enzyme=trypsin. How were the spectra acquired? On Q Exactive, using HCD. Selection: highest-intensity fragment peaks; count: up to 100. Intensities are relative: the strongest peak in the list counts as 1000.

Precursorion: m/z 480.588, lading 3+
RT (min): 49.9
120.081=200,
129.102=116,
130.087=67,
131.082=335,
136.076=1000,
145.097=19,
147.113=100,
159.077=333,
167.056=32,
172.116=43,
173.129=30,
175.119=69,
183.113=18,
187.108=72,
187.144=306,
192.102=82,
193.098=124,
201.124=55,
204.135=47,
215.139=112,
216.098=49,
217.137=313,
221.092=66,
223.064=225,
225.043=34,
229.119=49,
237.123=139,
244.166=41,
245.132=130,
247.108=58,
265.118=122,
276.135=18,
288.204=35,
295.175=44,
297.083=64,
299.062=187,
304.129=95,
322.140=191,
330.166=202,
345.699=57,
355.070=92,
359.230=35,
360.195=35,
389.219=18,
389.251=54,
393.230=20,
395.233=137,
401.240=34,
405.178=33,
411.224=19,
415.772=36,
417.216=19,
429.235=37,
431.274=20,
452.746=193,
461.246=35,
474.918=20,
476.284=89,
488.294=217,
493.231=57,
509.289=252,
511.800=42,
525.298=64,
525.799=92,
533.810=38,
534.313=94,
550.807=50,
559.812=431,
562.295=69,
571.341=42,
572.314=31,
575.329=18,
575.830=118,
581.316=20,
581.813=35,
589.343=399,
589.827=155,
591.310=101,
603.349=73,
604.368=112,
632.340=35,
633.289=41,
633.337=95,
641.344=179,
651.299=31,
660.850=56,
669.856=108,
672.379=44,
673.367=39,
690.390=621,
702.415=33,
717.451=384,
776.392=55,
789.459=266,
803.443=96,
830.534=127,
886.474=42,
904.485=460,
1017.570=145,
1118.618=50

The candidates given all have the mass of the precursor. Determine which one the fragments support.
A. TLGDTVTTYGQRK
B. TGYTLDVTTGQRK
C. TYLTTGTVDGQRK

The answer is TGYTLDVTTGQRK, option B. A count of matched b and y ions gives 5 for A, 20 for B and 6 for C.

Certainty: very high
Explained peaks:
- Imm-Y, 136.076
- y6, 690.390
- y8, 904.485
- y10^2, 559.812
- y5, 589.343
- a2, 131.082
- b2, 159.077
- internal TL-CO, 187.144
- y7, 789.459
- y9^2, 509.289
- y4, 488.294
- internal TLD, 330.166
- y8^2, 452.746
- b3, 322.140
- y11^2, 641.344
- y9, 1017.570
- internal YT-CO, 237.123
- y7^2, 395.233
- internal GY-CO, 193.098
- internal YT, 265.118
- y1-H2O, 129.102
- internal TL, 215.139
- y12^2, 669.856
- y1, 147.113
- b3-H2O, 304.129
- y1-NH3, 130.087
- internal GY, 221.092
- internal YT-H2O, 247.108
- y6^2, 345.699
- internal YTLD, 493.231
- y12-H2O^2, 660.850
- internal VT, 201.124
- y10, 1118.618
- y10-H2O^2, 550.807
- internal LD, 229.119
- y5^2, 295.175
- y6-H2O, 672.379
- y8-H2O, 886.474
- b6-H2O, 633.289
- y6-NH3, 673.367
- internal TLDV, 429.235
- y11-H2O^2, 632.340
- b4-H2O, 405.178
- b6, 651.299
- y5-NH3, 572.314
- internal VT-CO, 173.129
- precursor-NH3^3, 474.918
- y3, 431.274
- internal VT-H2O, 183.113